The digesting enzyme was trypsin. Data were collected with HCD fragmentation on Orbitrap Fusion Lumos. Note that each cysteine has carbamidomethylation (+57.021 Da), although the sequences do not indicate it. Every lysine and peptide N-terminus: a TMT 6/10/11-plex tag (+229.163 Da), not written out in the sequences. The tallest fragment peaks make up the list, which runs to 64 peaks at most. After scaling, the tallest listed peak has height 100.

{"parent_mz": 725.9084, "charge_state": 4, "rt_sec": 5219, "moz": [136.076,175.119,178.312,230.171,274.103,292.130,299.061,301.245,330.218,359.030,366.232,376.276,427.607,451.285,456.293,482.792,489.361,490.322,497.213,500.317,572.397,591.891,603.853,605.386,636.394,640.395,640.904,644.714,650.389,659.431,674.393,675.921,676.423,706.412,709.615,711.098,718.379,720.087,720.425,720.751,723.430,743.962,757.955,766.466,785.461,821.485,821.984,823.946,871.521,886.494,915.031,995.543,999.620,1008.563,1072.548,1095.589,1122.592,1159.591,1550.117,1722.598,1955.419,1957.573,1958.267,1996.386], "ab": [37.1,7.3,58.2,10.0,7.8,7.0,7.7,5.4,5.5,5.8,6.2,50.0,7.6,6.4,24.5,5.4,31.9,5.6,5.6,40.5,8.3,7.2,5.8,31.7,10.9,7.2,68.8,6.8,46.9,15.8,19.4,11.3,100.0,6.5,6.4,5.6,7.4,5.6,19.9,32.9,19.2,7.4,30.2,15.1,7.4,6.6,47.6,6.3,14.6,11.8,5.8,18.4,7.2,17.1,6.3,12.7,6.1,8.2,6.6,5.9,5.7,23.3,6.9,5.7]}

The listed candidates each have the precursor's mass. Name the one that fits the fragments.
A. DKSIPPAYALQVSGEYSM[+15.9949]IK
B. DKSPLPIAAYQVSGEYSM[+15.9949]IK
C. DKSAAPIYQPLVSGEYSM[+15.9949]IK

DKSPLPIAAYQVSGEYSM[+15.9949]IK, option B.

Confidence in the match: secure
Marked peaks: y1 at 376.276, y2 at 489.361, y3 at 636.394, y4 at 723.430, y5 at 886.494, y7 at 1072.548, y8 at 1159.591, b5 at 999.620, b5++ at 500.317, b7++ at 605.386, b8++ at 640.904, b9++ at 676.423, b10++ at 757.955, b11++ at 821.984, b12++ at 871.521, b13++ at 915.031, y3-CH4SO at 572.397, y4-CH4SO at 659.431, y7-CH4SO at 1008.563, y8-CH4SO at 1095.589, internal SGE at 274.103, internal YQ at 292.130, imm(Y) at 136.076, cleaved tag at 230.171